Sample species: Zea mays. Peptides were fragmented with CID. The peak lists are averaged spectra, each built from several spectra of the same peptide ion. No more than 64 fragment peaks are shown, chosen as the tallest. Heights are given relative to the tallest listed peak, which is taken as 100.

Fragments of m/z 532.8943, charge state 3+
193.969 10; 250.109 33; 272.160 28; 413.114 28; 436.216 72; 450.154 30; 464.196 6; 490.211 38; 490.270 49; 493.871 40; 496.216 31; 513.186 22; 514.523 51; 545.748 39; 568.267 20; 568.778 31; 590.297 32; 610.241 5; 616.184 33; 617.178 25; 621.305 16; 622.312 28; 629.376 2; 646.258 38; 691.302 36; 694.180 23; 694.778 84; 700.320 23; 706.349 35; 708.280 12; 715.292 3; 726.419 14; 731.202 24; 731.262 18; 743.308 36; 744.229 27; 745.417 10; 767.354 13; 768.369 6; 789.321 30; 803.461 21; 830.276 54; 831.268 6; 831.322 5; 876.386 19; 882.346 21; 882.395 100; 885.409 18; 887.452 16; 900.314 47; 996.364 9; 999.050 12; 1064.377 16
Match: C[Carbamidomethyl]HSC[Carbamidomethyl]AVDFSPFNR (prob. 0.90)
PTMs: carbamidomethylation on C1 and carbamidomethylation on C4 | Elemental formula: C67H97N21O21S2 | Calculated mass: 1595.6609 Da | Bonds covered: 5 of 12 | Stretches of unproven order: C1-A5, F8-S9, F11-R13
Fragment ions: y3 436.216 | b5 616.184 | b5 isotope 617.178 | y6 767.354 | y6 isotope 768.369 | b7 830.276 | b7 isotope 831.268 | y7 882.395 | b9 1064.377